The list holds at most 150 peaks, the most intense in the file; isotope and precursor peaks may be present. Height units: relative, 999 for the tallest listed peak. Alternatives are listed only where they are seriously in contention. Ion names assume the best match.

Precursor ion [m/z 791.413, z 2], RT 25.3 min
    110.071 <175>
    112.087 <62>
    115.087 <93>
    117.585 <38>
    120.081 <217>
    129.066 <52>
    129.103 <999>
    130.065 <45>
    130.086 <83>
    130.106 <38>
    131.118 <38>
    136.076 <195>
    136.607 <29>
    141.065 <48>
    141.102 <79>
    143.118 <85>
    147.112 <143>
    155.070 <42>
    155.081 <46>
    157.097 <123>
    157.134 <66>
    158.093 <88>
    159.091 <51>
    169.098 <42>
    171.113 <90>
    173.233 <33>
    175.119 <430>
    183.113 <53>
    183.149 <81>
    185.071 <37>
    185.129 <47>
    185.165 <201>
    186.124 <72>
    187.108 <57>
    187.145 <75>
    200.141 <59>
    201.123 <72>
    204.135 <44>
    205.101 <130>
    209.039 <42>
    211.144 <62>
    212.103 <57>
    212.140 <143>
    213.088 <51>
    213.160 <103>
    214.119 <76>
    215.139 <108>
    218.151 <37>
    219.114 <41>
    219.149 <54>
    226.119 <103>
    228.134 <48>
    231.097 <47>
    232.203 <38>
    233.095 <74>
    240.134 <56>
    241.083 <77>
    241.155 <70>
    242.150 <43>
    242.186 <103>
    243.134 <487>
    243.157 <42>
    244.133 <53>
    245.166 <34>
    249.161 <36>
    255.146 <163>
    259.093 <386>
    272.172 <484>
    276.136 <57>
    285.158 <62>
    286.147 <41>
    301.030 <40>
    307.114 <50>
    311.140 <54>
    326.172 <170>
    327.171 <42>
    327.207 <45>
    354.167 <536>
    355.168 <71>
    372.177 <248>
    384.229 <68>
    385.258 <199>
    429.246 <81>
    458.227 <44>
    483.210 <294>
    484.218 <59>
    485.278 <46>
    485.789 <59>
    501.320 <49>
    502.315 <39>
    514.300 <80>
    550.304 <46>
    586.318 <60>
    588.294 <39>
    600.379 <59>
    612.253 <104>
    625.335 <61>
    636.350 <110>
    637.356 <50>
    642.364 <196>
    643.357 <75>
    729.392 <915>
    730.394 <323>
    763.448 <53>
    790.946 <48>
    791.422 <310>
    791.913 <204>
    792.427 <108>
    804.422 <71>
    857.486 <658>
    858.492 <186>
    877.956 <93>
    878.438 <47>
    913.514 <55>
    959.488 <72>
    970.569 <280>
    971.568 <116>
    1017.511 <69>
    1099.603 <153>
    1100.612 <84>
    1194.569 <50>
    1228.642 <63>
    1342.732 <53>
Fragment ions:
y1 +R 175.119
y2 +P 272.172
y3 +I 385.258
y4 +E 514.300
y5 +Q 642.364
y6 +S 729.392
y7 +K 857.486
y7 2+ 429.246
y8 +L 970.569
y8 2+ 485.789
y9 +E 1099.603
b2 +[-17.0265]-QE 241.083
b3 +L 354.167
b4 +E 483.210
b5 +E 612.253
y1-NH3 158.093
y2-NH3 255.146
y5-NH3 625.335
a2 213.088
a3 326.172
int. IP-CO 183.149
int. IP 211.144
int. EL-CO 215.139
int. EE-CO 231.097
int. LK 242.186
int. EL 243.134
int. EE 259.093
int. ELE 372.177
int. SQEI 458.227
Imm-R-NH3 112.087
b3 iso1 355.168
b4 iso1 484.218
y6 iso1 730.394
y7 iso1 858.492
y8 iso1 971.568
y9 iso1 1100.612
Rank 1: [-17.0265]-QELEELKSQEIPR
Match probability: 0.99
Next best: none in contention
Modified residues: cyclisation to pyroglutamate on the N-terminus; Calculated monoisotopic mass: 1580.8046 Da; Backbone bonds with an ion: 11 of 12; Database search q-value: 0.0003; Order not fixed by the main ion series: Q1-E2

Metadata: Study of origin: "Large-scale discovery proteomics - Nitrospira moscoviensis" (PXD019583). The sample originates from Nitrospira moscoviensis. Conditions of this sample: strain: M-1; genome: NZ_CP011801.1; material: cells; medium: NOB mineral salts medium with nitrite; setting: membrane bioreactor, steady state; extract: membrane protein fraction (DDM solubilised). Digestion protease: trypsin. The instrument in this experiment was Q Exactive.